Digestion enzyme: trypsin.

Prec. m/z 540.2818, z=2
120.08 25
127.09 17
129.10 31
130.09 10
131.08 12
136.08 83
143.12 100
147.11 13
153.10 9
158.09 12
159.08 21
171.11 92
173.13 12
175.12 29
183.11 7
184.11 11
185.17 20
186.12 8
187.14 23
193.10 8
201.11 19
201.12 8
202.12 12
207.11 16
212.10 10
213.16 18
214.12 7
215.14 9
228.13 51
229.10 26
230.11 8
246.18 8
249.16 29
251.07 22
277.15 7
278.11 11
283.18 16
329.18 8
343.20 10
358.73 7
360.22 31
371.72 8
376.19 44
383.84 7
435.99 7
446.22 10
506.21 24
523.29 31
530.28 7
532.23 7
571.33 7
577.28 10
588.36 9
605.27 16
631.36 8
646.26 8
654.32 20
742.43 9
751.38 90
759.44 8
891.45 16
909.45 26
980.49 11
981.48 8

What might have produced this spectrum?
VAGTPMYNVK, probability 99%

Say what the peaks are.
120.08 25 ?
127.09 17 ?
129.10 31 y1-H2O
130.09 10 y1-NH3
131.08 12 int(GT-CO)
136.08 83 immonium Y
143.12 100 a2
147.11 13 y1
153.10 9 b2-H2O
158.09 12 ?
159.08 21 int(GT)
171.11 92 b2
173.13 12 ?
175.12 29 ?
183.11 7 ?
184.11 11 ?
185.17 20 ?
186.12 8 int(NV-CO)
187.14 23 ?
193.10 8 ?
201.11 19 int(PM-CO)
201.12 8 ?
202.12 12 ?
207.11 16 ?
212.10 10 int(AGT-H2O)
213.16 18 ?
214.12 7 int(NV)
215.14 9 ?
228.13 51 b3
229.10 26 int(PM)
230.11 8 int(AGT)
246.18 8 y2
249.16 29 ?
251.07 22 ?
277.15 7 ?
278.11 11 int(YN)
283.18 16 ?
329.18 8 b4
343.20 10 y3-NH3
358.73 7 ?
360.22 31 y3
371.72 8 ?
376.19 44 y6^2
383.84 7 ?
435.99 7 ?
446.22 10 y8-H2O^2
506.21 24 int(PMYN)
523.29 31 y4
530.28 7 ?
532.23 7 ?
571.33 7 ?
577.28 10 ?
588.36 9 ?
605.27 16 int(PMYNV)
631.36 8 ?
646.26 8 ?
654.32 20 y5
742.43 9 ?
751.38 90 y6
759.44 8 ?
891.45 16 ?
909.45 26 y8
980.49 11 y9
981.48 8 ?

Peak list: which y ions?
y1, y2, y3, y4, y5, y6, y8 and y9.

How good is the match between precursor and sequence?
Compared with the calculated m/z (540.2813), the error amounts to +0.9 ppm.

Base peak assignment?
m/z 143.12: a2, the first 2 residues (VA), charge 1+, minus CO.